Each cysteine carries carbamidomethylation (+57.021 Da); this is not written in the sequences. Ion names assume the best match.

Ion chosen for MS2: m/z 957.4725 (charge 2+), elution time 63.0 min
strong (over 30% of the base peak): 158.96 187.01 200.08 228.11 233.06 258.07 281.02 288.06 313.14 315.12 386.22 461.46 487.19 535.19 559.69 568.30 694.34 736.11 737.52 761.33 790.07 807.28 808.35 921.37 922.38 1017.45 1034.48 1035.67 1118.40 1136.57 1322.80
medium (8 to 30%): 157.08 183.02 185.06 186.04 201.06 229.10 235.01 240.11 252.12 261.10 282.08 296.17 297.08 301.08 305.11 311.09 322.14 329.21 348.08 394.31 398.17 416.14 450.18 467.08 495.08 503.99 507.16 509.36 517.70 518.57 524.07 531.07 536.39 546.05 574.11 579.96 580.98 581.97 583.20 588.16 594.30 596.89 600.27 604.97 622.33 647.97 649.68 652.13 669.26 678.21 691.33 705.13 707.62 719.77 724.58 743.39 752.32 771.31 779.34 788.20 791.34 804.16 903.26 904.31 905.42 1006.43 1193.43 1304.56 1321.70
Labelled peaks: 281.02 y2, 228.11 b2, 398.17 b4, 535.19 b5, 622.33 b6, 807.28 b8, 921.37 b9, 1034.48 b10, 568.30 b11++, 1321.70 b13, 904.31 b9-NH3, 1017.45 b10-NH3, 1304.56 b13-NH3, 200.08 a2, 313.14 a3, 507.16 a5, 594.30 a6, 1006.43 a10, 779.34 y7 or a8, 922.38 b9 M+1
Plausible peptides:
1. LNIGHSNANITGEQALFD 99%
Modified residues: none
Formula: C82H128N24O29
Monoisotopic mass: 1912.9279 Da
Mass error: +1.3 ppm
Share of listed intensity explained: 28%
Backbone bonds with an ion: 10 of 17
Precursor neutral mass: 1912.930 Da
Cleavage: one end was not made by the enzyme

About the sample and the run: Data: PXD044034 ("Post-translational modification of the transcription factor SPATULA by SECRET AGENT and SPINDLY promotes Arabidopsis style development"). The sample derives from Arabidopsis thaliana. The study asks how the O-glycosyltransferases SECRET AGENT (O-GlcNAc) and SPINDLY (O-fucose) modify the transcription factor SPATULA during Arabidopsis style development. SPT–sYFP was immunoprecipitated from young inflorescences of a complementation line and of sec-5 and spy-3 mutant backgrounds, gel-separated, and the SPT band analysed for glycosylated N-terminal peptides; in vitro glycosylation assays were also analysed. Sample details: material: inflorescence. The enzyme used for digestion was trypsin. These are HCD spectra acquired on Orbitrap Fusion. Expect fragment mass errors of up to 0.5 m/z.